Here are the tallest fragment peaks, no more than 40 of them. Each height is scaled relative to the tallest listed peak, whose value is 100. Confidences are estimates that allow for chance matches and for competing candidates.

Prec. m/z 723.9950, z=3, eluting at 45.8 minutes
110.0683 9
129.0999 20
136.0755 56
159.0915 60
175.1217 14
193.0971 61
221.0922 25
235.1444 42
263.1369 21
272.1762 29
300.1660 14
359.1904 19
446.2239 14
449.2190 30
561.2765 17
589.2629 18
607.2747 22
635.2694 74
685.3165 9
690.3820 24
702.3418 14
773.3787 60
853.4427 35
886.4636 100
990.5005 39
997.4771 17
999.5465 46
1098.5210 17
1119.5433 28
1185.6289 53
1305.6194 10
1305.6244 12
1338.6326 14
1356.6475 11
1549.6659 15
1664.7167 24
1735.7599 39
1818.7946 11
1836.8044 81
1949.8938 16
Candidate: GYITADDEWEHYSSELVR (confident)
Precursor error: -0.9 ppm
Share of listed intensity explained: 43%
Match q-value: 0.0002
Cleavage: one end was not made by the enzyme
Order taken from the database: G1-Y2, D6-E8, S13-V17
Peak annotations:
110.0683 9 unassigned
129.0999 20 unassigned
136.0755 56 Y immonium
159.0915 60 W immonium
175.1217 14 y1
193.0971 61 a2
221.0922 25 b2
235.1444 42 unassigned
263.1369 21 unassigned
272.1762 29 unassigned
300.1660 14 unassigned
359.1904 19 unassigned
446.2239 14 unassigned
449.2190 30 unassigned
561.2765 17 unassigned
589.2629 18 unassigned
607.2747 22 unassigned
635.2694 74 unassigned
685.3165 9 unassigned
690.3820 24 y6
702.3418 14 unassigned
773.3787 60 unassigned
853.4427 35 y7
886.4636 100 unassigned
990.5005 39 y8
997.4771 17 unassigned
999.5465 46 unassigned
1098.5210 17 unassigned
1119.5433 28 y9
1185.6289 53 unassigned
1305.6194 10 unassigned
1305.6244 12 y10
1338.6326 14 unassigned
1356.6475 11 unassigned
1549.6659 15 unassigned
1664.7167 24 y13
1735.7599 39 y14
1818.7946 11 y15-18
1836.8044 81 y15
1949.8938 16 y16

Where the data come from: The digestion used trypsin.